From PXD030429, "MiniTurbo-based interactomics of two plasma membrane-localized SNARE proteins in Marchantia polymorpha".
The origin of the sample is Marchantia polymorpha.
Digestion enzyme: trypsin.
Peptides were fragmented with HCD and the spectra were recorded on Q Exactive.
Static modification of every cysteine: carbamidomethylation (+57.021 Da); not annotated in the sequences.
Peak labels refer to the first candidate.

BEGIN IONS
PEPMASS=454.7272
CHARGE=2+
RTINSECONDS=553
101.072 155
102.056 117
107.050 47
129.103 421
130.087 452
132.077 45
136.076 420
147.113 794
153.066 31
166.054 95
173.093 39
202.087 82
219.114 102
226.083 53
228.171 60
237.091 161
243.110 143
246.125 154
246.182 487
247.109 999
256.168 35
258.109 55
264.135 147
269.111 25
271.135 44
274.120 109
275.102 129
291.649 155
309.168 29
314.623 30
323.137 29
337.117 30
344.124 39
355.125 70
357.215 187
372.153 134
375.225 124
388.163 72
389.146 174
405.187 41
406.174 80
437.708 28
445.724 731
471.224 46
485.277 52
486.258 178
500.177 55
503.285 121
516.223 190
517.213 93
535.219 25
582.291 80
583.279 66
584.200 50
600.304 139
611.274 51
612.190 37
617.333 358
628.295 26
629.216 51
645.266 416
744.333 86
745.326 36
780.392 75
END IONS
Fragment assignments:
147.113  y1
246.182  y2
375.225  y3
503.285  y4
617.333  y5
309.168  y5^2
780.392  y6
406.174  b3
129.103  y1-18
130.087  y1-17
228.171  y2-18
357.215  y3-18
485.277  y4-18
486.258  y4-17
600.304  y5-17
274.120  b2-18
275.102  b2-17
388.163  b3-18
389.146  b3-17
516.223  b4-18
645.266  b5-18
744.333  b6-18
101.072  a1
264.135  a2
445.724  precursor-18^2
243.110  internal NQ
258.109  internal QE
372.153  internal NQE
471.224  internal NQEV
535.219  internal YNQE
102.056  imm E
136.076  imm Y
Interpretation: QYNQEVK (prob. 0.99)
Calculated mass: 907.4399 Da | Precursor error: -0.1 ppm | Bonds covered: 6 of 6 | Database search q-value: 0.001 | Protein's organism: Marchantia polymorpha | Observed mass: 907.440 Da | Order not fixed by the main ion series: none